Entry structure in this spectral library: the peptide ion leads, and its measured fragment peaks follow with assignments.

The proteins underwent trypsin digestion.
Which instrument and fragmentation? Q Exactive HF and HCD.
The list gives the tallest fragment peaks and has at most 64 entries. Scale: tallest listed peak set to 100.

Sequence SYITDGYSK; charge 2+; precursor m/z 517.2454
120.081 | 1.49
129.102 | 5.96 [y(1)-H2O]
130.086 | 2.28 [y(1)-NH3]
135.068 | 1.24
136.076 | 26.73 [Imm-Y]
147.113 | 4.11 [y(1)]
160.076 | 2.90
175.119 | 1.13
178.086 | 8.79
187.144 | 2.75 [int(IT-CO)]
193.097 | 1.53 [int(GY-CO)]
201.124 | 1.80
215.139 | 2.78 [int(IT)]
216.134 | 3.11 [y(2)-H2O]
217.082 | 1.69 [int(TD)]
221.092 | 1.20 [int(GY)]
223.108 | 100.00 [a(2)]
234.145 | 14.86 [y(2)]
249.159 | 5.22 [int(YI-CO)]
251.102 | 20.70 [b(2)]
274.103 | 5.49 [int(TDG)]
277.155 | 1.07 [int(YI)]
308.124 | 1.29 [int(GYS)]
336.119 | 1.44 [int(DGY)]
387.188 | 1.16 [int(ITDG)]
397.208 | 3.19 [y(3)]
409.172 | 3.58
437.164 | 2.04 [int(TDGY)]
454.230 | 11.80 [y(4)]
522.255 | 2.85
524.200 | 1.69
569.257 | 7.35 [y(5)]
637.812 | 2.57
652.292 | 1.77 [y(6)-H2O]
670.303 | 26.56 [y(6)]
765.371 | 2.10 [y(7)-H2O]
783.388 | 22.77 [y(7)]
ID confidence: 0.99

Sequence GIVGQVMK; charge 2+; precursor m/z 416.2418
101.071 | 8.37 [Imm-Q]
102.055 | 1.61
119.448 | 1.26
120.081 | 2.56
129.066 | 3.03
129.103 | 8.22 [y(1)-H2O]
130.086 | 5.69 [y(1)-NH3]
143.118 | 100.00 [a(2)]
147.113 | 12.07 [y(1)]
155.118 | 1.36
157.097 | 2.34 [int(VG)]
158.091 | 1.80 [int(GQ-CO)]
169.061 | 1.63
169.133 | 1.56
171.113 | 19.42 [b(2)]
173.114 | 2.18
173.128 | 35.18
174.124 | 2.67
174.547 | 1.40
175.119 | 4.49
183.112 | 1.79
185.165 | 1.92
186.087 | 13.59 [int(GQ)]
192.122 | 1.45
197.130 | 1.34
200.138 | 1.44 [int(QV-CO)]
201.123 | 4.41
204.135 | 1.36
205.470 | 1.33
228.134 | 1.59 [int(QV)]
240.134 | 1.92
242.800 | 1.24
257.162 | 1.96
260.142 | 1.45 [y(2)-H2O]
260.196 | 2.84
270.142 | 3.85
278.154 | 14.99 [y(2)]
285.155 | 32.81 [int(VGQ)]
288.155 | 2.66
339.201 | 1.94
356.228 | 3.39
377.222 | 9.61 [y(3)]
384.224 | 4.01 [int(VGQV)]
398.199 | 1.39
432.256 | 5.79
439.265 | 1.98
487.261 | 1.37
488.255 | 1.61 [y(4)-NH3]
505.279 | 2.89 [y(4)]
515.264 | 2.29
545.343 | 3.52
562.301 | 24.08 [y(5)]
578.911 | 1.90
632.372 | 22.38
661.370 | 26.95 [y(6)]
756.011 | 1.84
ID confidence: 0.99

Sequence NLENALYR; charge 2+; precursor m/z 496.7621
101.071 | 3.70
102.055 | 9.40 [Imm-E]
110.072 | 4.66
112.087 | 2.99 [Imm-R-NH3]
114.092 | 3.17
120.081 | 9.84
129.102 | 8.43
130.086 | 4.41
132.081 | 2.37
136.076 | 28.93 [Imm-Y]
138.092 | 2.91
141.102 | 9.72
147.113 | 6.04
155.118 | 15.36
157.134 | 3.63
158.093 | 4.45 [y(1)-NH3]
159.076 | 3.72
159.092 | 5.68
166.086 | 2.90
167.081 | 2.42
173.128 | 3.46
175.119 | 25.95 [y(1)]
183.112 | 23.52
186.087 | 3.26 [int(NA)]
187.087 | 3.11
200.139 | 100.00 [a(2)]
201.123 | 4.79
211.108 | 7.50 [b(2)-NH3]
212.103 | 3.83
215.139 | 7.35 [int(LE-CO)]
227.085 | 4.84
228.134 | 19.35 [b(2)]
233.062 | 2.56
243.134 | 4.42 [int(LE)]
244.093 | 2.91 [int(EN)]
244.127 | 4.87
249.159 | 9.63 [int(LY-CO)]
254.149 | 2.52
277.154 | 3.88 [int(LY)]
297.120 | 2.99 [int(ENA-H2O)]
298.139 | 4.25
299.169 | 3.03 [int(NAL)]
315.130 | 4.69 [int(ENA)]
321.156 | 8.46 [y(2)-NH3]
338.182 | 10.16 [y(2)]
340.169 | 3.46
357.175 | 5.71 [b(3)]
444.729 | 2.60
451.267 | 9.36 [y(3)]
465.117 | 3.40
466.241 | 3.58
522.303 | 11.63 [y(4)]
597.288 | 2.96
619.318 | 3.85 [y(5)-NH3]
636.345 | 37.70 [y(5)]
647.318 | 2.74
714.349 | 3.42
747.372 | 8.22 [y(6)-H2O]
748.362 | 6.73 [y(6)-NH3]
749.487 | 2.45
765.388 | 70.12 [y(6)]
776.354 | 2.50
878.470 | 4.06 [y(7)]
888.456 | 33.01
ID confidence: 0.99

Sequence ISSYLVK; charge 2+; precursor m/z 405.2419
102.055 | 16.28
110.072 | 15.56
116.071 | 6.48
120.081 | 9.49
129.066 | 8.50
129.102 | 41.11 [y(1)-H2O]
130.086 | 27.76 [y(1)-NH3]
133.061 | 8.34
136.076 | 87.35 [Imm-Y]
143.118 | 7.25
147.076 | 15.11 [int(SS-CO)]
147.113 | 51.37 [y(1)]
157.134 | 15.14
169.061 | 7.75
173.129 | 47.58 [a(2)]
175.071 | 8.40 [int(SS)]
175.087 | 13.77
175.119 | 19.69
183.113 | 6.03 [b(2)-H2O]
185.129 | 7.02
185.165 | 9.03
199.108 | 6.70
201.123 | 20.28 [b(2)]
221.102 | 7.78
223.107 | 10.50 [int(SY-CO)]
227.102 | 12.30
246.181 | 40.67 [y(2)]
249.099 | 19.25
249.158 | 8.55 [int(YL-CO)]
251.102 | 19.79 [int(SY)]
267.108 | 23.61
270.163 | 16.35
274.187 | 28.30
277.155 | 10.44 [int(YL)]
288.172 | 6.43
298.155 | 6.29
306.119 | 12.92
320.123 | 36.04 [int(SSY-H2O)]
322.183 | 7.05
324.131 | 26.93
338.134 | 41.38 [int(SSY)]
344.689 | 5.87
359.266 | 12.77 [y(3)]
364.186 | 25.24 [int(SYL)]
377.192 | 13.68
395.202 | 7.17
423.217 | 10.75
427.233 | 5.76
429.177 | 11.61
444.258 | 11.72
451.218 | 36.50 [b(4)]
506.235 | 8.80
520.256 | 9.41
522.331 | 5.98 [y(4)]
524.244 | 8.45
531.285 | 6.35
549.350 | 5.74
550.286 | 5.75
573.303 | 7.17
609.361 | 30.98 [y(5)]
622.365 | 10.89
627.235 | 7.92
634.340 | 7.19
696.392 | 100.00 [y(6)]
ID confidence: 0.99

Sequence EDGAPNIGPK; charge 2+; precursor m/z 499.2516
101.072 | 6.09 [int(GA-CO)]
102.055 | 20.00 [a(1)]
110.072 | 3.94
115.088 | 3.96
126.128 | 6.08
127.124 | 3.76
129.066 | 2.59 [int(GA)]
129.102 | 9.98 [y(1)-H2O]
129.130 | 3.01
129.139 | 4.87
130.087 | 3.87 [y(1)-NH3]
131.146 | 3.34
132.142 | 7.56
133.061 | 2.53
136.076 | 10.63
139.050 | 2.55
143.082 | 2.80
147.077 | 3.35
147.113 | 6.77 [y(1)]
155.081 | 7.88 [int(GP)]
157.062 | 2.28
167.081 | 2.54
173.056 | 5.37 [int(DG)]
173.092 | 8.53
175.119 | 3.28
181.061 | 11.40
198.087 | 4.08
199.072 | 12.89
201.086 | 4.57
201.124 | 2.38
212.103 | 19.36 [int(PN)]
217.082 | 8.96 [a(2)]
226.155 | 5.09 [y(2)-H2O]
227.066 | 28.74 [b(2)-H2O]
238.081 | 2.50
244.165 | 11.77 [y(2)]
245.076 | 8.29 [b(2)]
256.092 | 10.38
266.076 | 2.79
284.088 | 29.57 [b(3)-H2O]
301.187 | 31.40 [y(3)]
302.098 | 11.68 [b(3)]
309.119 | 11.58
313.187 | 32.62 [y(6)^2+]
325.188 | 2.40 [int(PNI)]
327.130 | 7.82
345.139 | 3.18
355.126 | 4.39 [b(4)-H2O]
360.154 | 2.49
381.315 | 2.48
382.209 | 6.28 [int(PNIG)]
399.355 | 2.54
414.271 | 12.04 [y(4)]
480.284 | 2.82
511.287 | 3.30 [y(5)-NH3]
528.310 | 8.32 [y(5)]
607.363 | 2.53
608.336 | 2.53 [y(6)-NH3]
625.367 | 100.00 [y(6)]
696.400 | 3.03 [y(7)]
753.424 | 15.49 [y(8)]
843.495 | 2.54
844.481 | 3.08
868.441 | 3.33
ID confidence: 0.99

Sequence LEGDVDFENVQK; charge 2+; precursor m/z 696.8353
101.071 | 7.54 [Imm-Q]
102.055 | 11.55 [Imm-E]
109.787 | 5.49
114.092 | 9.89
117.921 | 5.82
120.081 | 17.63 [Imm-F]
129.103 | 12.88 [y(1)-H2O]
130.086 | 8.31 [y(1)-NH3]
135.563 | 6.16
136.076 | 14.29
147.113 | 8.84 [y(1)]
175.119 | 20.91
185.859 | 5.26
212.859 | 5.88
215.139 | 100.00 [a(2)]
226.101 | 9.01
227.085 | 22.38
235.109 | 6.21
243.134 | 55.27 [b(2)]
257.159 | 7.07 [y(2)-H2O]
258.106 | 6.85
258.144 | 14.64 [y(2)-NH3]
262.150 | 9.03
275.171 | 23.34 [y(2)]
284.085 | 11.06 [int(EGD-H2O)]
300.154 | 9.81 [b(3)]
300.997 | 6.54
302.098 | 12.51 [int(EGD)]
333.187 | 7.79
334.373 | 6.40
340.169 | 41.02
355.159 | 12.02
374.239 | 10.27 [y(3)]
389.145 | 8.18
415.180 | 12.93 [b(4)]
423.240 | 9.07
434.236 | 16.93
488.282 | 10.88 [y(4)]
506.185 | 8.67 [int(DFEN)]
537.690 | 6.38
579.290 | 7.90
581.819 | 9.50
597.302 | 38.21
604.515 | 6.20
605.250 | 6.62
617.328 | 10.42 [y(5)]
636.306 | 10.38
688.351 | 21.41
764.391 | 20.42 [y(6)]
777.297 | 8.02
779.409 | 9.62
797.419 | 47.27
837.386 | 8.28
879.417 | 51.71 [y(7)]
926.455 | 13.43
947.733 | 8.44
978.478 | 14.86 [y(8)]
1054.547 | 9.65
1150.544 | 37.13 [y(10)]
1151.526 | 20.58
1279.567 | 11.24 [y(11)]
ID confidence: 0.99